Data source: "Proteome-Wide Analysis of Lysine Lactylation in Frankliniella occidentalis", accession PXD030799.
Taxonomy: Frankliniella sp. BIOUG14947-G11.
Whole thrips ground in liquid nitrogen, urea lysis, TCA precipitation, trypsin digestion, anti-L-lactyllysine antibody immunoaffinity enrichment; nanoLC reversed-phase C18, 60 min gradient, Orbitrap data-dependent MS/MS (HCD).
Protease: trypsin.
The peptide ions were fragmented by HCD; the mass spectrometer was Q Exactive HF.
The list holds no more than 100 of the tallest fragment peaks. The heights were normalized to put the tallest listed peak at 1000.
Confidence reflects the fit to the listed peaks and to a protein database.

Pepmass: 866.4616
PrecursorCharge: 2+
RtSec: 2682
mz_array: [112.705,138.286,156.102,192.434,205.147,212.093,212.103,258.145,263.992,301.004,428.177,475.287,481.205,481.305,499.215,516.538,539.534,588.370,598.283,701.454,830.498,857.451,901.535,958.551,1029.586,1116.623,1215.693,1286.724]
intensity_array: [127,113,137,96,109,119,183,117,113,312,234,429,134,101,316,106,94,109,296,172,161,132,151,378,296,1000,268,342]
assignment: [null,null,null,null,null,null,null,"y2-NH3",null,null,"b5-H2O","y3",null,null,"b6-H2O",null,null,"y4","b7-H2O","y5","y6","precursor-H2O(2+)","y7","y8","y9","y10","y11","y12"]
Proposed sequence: TGTGEAVSAGAELIK(+72.02)QK
Assignment confidence: 90%
Modified residues: lactylation on K15; Molecular formula: C73H126N20O28; Calculated monoisotopic mass: 1730.9050 Da; Matched intensity: 72%; Bonds covered: 10 of 16; Protein: Apolipophorins (LOC113210405, A0A9C6UD72); Protein positions: 362-378; Neutral mass: 1730.909 Da; Order not shown by the fragments: T1-E5, K15-K17